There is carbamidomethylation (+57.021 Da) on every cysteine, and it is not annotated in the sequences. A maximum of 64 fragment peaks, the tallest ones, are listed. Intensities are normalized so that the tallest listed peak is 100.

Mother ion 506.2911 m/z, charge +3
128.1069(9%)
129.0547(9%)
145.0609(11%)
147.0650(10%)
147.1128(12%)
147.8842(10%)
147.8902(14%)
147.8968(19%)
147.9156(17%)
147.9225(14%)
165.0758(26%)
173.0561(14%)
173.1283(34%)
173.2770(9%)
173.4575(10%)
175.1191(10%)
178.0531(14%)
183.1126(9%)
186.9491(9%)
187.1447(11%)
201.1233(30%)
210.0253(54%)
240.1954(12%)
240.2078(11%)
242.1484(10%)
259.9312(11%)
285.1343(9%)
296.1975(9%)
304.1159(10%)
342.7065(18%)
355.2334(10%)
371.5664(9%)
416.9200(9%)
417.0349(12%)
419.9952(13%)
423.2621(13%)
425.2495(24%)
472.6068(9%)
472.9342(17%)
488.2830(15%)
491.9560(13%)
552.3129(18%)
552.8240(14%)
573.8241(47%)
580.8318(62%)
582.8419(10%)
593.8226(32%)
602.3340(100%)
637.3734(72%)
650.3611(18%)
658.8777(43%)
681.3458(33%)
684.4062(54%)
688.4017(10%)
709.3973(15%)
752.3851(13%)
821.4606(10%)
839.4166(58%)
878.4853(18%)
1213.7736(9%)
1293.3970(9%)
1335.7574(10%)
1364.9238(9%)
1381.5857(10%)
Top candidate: VTLGPK[Carbamyl]GHPVALER
Conf.: strong, 85%
Calculated mass: 1515.8522 Da
Precursor error: -0.5 ppm
Matched intensity: 36%
Bonds covered: 9 of 13
Residues the ladder does not order: P5-K6, P9-V10, A11-E13
Interpreted peaks:
173.1283  a2
175.1191  y1
183.1126  b2-H2O
201.1233  b2
296.1975  b3-H2O
342.7065  y6++
488.2830  y4
573.8241  y10++
593.8226  y11-NH3++
602.3340  y11++
650.3611  y12-NH3++
658.8777  y12++
684.4062  y6
709.3973  y13++
821.4606  y7
878.4853  y8

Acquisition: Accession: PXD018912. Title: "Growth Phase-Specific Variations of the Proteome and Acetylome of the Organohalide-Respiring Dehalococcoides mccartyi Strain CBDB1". In terms of species, the sample is from Dehalococcoides mccartyi CBDB1. The sample: strain: CBDB1; material: cells; medium: carbonate-buffered synthetic medium with acetate, hydrogen and 1,2,3-trichlorobenzene. Proteins were digested with trypsin.